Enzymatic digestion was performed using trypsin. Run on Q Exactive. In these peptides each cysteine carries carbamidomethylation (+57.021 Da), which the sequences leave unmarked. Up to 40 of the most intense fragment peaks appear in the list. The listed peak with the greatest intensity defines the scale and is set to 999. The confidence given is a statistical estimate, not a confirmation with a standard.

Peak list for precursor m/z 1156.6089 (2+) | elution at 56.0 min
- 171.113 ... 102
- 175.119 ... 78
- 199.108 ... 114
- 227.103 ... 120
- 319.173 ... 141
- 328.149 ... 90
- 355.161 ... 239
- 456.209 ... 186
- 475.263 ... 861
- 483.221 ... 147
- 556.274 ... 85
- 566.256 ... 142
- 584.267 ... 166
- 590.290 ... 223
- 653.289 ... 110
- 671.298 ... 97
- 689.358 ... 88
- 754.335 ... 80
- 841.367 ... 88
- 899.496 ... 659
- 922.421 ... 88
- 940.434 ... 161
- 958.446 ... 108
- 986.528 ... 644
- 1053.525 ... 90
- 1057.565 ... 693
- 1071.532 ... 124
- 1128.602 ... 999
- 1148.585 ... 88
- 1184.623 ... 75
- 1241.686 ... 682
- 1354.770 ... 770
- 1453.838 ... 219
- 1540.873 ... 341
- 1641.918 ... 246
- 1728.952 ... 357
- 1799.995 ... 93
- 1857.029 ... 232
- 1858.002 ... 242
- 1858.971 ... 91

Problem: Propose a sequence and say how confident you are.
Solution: {"TPEQGASTSVLLAASPLVDGVSGR": "very high, 99%"}

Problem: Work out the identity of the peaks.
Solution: 171.113 (a2), 175.119 (y1), 199.108 (b2), 227.103 (internal PE), 319.173 (y3), 328.149 (b3), 355.161 (internal PEQ), 456.209 (b4), 475.263 (y5), 483.221 (internal PEQGA), 556.274 (a6), 566.256 (b6-H2O), 584.267 (b6), 590.290 (y6), 653.289 (b7-H2O), 671.298 (b7), 689.358 (y7), 754.335 (b8-H2O), 841.367 (b9-H2O), 899.496 (y9), 940.434 (b10-H2O), 958.446 (b10), 986.528 (y10), 1053.525 (b11-H2O), 1057.565 (y11), 1071.532 (b11), 1128.602 (y12), 1184.623 (b12), 1241.686 (y13), 1354.770 (y14), 1453.838 (y15), 1540.873 (y16), 1641.918 (y17), 1728.952 (y18), 1799.995 (y19)

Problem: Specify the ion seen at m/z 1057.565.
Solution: m/z 1057.565 is due to y11, that is, the last 11 residues (ASPLVDGVSGR), charge 1+.

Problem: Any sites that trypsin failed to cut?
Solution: Zero missed sites.

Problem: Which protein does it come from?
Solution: Probable oxidoreductase (FRAAL3850, Q0RJ22), residues 254 to 277.

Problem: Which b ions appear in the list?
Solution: b2, b3, b4, b6, b7, b10, b11 and b12.